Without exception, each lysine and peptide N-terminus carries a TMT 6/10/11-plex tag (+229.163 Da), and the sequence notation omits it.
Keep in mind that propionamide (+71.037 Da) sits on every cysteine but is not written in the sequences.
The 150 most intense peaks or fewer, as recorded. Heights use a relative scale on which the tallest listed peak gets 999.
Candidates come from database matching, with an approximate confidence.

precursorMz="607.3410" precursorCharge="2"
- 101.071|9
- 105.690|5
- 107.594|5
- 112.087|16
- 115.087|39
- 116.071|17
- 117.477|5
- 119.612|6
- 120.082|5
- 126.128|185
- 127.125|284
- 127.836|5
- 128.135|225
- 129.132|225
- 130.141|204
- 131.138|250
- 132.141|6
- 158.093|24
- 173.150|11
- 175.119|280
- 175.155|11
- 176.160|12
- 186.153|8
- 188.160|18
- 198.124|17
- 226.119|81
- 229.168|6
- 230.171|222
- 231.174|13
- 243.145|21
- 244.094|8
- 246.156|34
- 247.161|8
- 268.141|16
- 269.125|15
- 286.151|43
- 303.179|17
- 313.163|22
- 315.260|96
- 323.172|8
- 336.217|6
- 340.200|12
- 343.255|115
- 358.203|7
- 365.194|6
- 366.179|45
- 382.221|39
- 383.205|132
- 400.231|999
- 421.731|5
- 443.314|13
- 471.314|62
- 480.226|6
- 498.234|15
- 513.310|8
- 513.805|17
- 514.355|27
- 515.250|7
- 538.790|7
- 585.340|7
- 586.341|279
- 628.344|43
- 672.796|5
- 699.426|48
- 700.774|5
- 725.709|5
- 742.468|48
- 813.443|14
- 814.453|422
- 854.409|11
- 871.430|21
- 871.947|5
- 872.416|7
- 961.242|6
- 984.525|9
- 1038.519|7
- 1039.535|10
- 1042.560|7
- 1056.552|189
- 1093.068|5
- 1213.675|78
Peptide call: LQDIDPQR
Probability correct: 0.99
Also possible: n/a
Calculated mass: 1212.6665 Da
Share of listed intensity explained: 85%
Species: Mus musculus
Explained peaks: 175.119 -> y1, 303.179 -> y2, 400.231 -> y3, 628.344 -> y5, 871.430 -> y7, 343.255 -> b1, 471.314 -> b2, 586.341 -> b3, 699.426 -> b4, 814.453 -> b5, 158.093 -> y1-17, 286.151 -> y2-17, 382.221 -> y3-18, 383.205 -> y3-17, 498.234 -> y4-17, 854.409 -> y7-17, 315.260 -> a1, 1213.675 -> precursor, 198.124 -> internal PQ-28, 226.119 -> internal PQ, 244.094 -> internal QD, 101.071 -> Imm-Q, 112.087 -> Imm-R-17, 230.171 -> cleaved tag, 126.128 -> reporter, 127.125 -> reporter, 128.135 -> reporter, 129.132 -> reporter, 130.141 -> reporter, 131.138 -> reporter, 132.141 -> reporter iso1, 231.174 -> cleaved tag iso1

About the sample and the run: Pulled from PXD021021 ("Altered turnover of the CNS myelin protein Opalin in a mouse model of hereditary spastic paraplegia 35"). Source species: Mus musculus. Myelin purified from brain by sucrose gradient; acetone precipitation, DTT reduction, acrylamide alkylation, trypsin digestion, TMTsixplex labelling, OFFGEL fractionation (12 fractions), StageTip desalting; Easy-nLC C18 60 min gradient, Orbitrap Velos HCD top10. Sample conditions: material: brain myelin; mixed conditions: wild type and FA2H knockout at 6, 13 and 17 months. Digestion: trypsin. Data acquired on LTQ Orbitrap Velos. These are deconvoluted peaks, so an ion of higher charge, the precursor included, can appear at its 1+ m/z.